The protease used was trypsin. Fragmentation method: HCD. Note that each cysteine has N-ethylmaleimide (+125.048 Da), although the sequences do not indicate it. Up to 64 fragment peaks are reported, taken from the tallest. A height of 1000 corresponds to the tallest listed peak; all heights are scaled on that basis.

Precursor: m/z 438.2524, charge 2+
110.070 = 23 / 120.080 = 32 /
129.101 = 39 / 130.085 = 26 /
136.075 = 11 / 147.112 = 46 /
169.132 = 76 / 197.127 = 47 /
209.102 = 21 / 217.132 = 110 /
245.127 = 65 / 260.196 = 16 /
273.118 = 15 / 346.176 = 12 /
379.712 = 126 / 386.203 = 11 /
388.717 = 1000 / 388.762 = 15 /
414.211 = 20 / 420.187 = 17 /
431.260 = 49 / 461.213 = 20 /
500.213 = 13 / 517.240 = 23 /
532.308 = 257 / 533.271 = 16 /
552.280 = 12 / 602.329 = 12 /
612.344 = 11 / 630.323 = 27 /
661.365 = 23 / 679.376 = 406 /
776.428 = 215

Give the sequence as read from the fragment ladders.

Precursor at m/z 438.2524 and 2+, hence neutral mass 874.490 Da.

y ladder (C-terminus first), start = water + proton (19.018):
y1 147.112: +128.094 = K
y2 260.196: +113.084 = L/I
y4 431.260: +171.064 = perhaps G + N (order unknown)
y5 532.308: +101.048 = T
y6 679.376: +147.068 = F
y7 776.428: +97.052 = P
MH+ exceeds the last y ion by 99.07, corresponding to V

Combined: VPFT{171.064}LK. These steps give only the mass of each gap. I and L are not distinguished.

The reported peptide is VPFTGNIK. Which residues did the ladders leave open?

The gap of 171.064 is GN, calculated 171.064.
Calculated mass 874.491 Da; observed 874.490 Da.

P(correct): 99%
Fragment annotation: y1 = 147.112; y2 = 260.196; y4 = 431.260; y5 = 532.308; y6 = 679.376; y7 = 776.428; y7^2 = 388.717; b2 = 197.127; y1-H2O = 129.101; y1-NH3 = 130.085; y6-H2O = 661.365; y7-H2O^2 = 379.712; a2 = 169.132; int. PF-CO = 217.132; int. PF = 245.127; int. TGN = 273.118; int. PFT = 346.176; int. TGNI = 386.203; int. FTGN = 420.187; int. PFTGN = 517.240; int. PFTGNI = 630.323; imm. F = 120.080